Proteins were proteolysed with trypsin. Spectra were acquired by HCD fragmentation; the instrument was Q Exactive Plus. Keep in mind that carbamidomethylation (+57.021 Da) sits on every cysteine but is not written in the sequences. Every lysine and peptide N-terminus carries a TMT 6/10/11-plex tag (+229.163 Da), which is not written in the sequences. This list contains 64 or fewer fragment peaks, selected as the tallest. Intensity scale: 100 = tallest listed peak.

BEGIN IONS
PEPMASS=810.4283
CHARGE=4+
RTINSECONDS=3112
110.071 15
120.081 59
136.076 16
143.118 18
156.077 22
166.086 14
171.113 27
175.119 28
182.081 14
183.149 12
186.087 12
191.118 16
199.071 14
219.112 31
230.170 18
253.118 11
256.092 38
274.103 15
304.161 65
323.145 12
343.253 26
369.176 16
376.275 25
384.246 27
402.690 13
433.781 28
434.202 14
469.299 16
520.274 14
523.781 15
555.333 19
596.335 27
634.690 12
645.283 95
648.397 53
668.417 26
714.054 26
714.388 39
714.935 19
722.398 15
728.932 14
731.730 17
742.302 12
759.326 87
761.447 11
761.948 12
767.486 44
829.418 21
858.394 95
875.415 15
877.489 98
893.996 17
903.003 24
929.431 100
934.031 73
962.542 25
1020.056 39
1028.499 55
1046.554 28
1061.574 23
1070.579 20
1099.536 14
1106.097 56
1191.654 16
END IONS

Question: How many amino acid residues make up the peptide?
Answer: 28 residues in total.

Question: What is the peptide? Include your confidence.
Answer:
* LPDLVVATTRPETMLGDTAVAVNPEDER: 0.99

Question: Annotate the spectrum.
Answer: {"175.119": "y1", "304.161": "y2", "645.283": "y5", "323.145": "y5++", "759.326": "y6", "858.394": "y7", "929.431": "y8", "1028.499": "y9", "1099.536": "y10", "343.253": "b1", "555.333": "b3", "668.417": "b4", "767.486": "b5", "648.397": "b10++", "761.447": "b12++", "877.489": "b14++", "934.031": "b15++", "962.542": "b16++", "1020.056": "b17++", "1070.579": "b18++", "1106.097": "b19++", "742.302": "y6-NH3", "1061.574": "b18-H2O++", "143.118": "int(VA-CO)", "171.113": "int(VA)", "256.092": "int(GDT-H2O)", "274.103": "int(GDT)", "230.170": "whole tag", "761.948": "b12++ iso1"}